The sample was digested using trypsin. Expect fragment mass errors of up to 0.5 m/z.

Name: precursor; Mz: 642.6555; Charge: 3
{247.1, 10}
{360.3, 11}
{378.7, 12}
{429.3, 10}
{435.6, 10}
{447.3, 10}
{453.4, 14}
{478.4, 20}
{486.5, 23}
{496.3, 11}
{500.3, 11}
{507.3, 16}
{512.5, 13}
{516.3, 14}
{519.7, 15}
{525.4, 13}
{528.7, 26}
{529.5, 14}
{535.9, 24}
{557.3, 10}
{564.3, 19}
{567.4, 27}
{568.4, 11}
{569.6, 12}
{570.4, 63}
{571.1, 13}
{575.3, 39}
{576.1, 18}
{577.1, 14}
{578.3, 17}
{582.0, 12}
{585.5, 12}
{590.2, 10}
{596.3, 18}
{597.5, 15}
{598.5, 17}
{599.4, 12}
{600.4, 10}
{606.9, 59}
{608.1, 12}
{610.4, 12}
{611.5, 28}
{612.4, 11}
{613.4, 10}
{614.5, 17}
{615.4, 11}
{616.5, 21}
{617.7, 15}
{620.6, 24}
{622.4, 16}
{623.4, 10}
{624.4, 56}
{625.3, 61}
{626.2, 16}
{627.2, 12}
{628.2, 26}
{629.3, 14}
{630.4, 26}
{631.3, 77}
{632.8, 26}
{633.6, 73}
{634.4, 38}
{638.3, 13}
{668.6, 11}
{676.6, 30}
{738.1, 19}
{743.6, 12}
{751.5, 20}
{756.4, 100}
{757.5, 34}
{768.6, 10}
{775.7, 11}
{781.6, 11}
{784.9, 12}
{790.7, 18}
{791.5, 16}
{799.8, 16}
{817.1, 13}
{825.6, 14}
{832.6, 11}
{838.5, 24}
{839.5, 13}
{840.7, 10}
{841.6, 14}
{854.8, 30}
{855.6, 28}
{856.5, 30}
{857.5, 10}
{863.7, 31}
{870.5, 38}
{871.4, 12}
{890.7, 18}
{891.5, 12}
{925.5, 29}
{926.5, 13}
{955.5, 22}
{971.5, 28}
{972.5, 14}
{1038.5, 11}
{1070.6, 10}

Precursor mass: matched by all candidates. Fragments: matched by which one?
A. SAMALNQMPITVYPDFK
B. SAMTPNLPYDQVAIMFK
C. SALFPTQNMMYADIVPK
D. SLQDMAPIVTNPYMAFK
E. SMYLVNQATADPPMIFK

D: SLQDMAPIVTNPYMAFK. Matches among the b and y ions: 2 for A, 1 for B, 3 for C, 16 for D and 1 for E.

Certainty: high, 99%
Peak annotations: y6 756.4; b12-H2O^2+ 625.3; b5 575.3; y7 870.5; y6 iso1 757.5; y15^2+ 863.7; y12^2+ 676.6; b8 856.5; y8 971.5; y9^2+ 535.9; y8^2+ 486.5; b9 955.5; b9^2+ 478.4; b5 iso1 576.1; b16^2+ 890.7; y8 iso1 972.5; b15^2+ 817.1; y7 iso1 871.4; y4 496.3; b14^2+ 781.6; b5-H2O 557.3; y9 1070.6; b8 iso1 857.5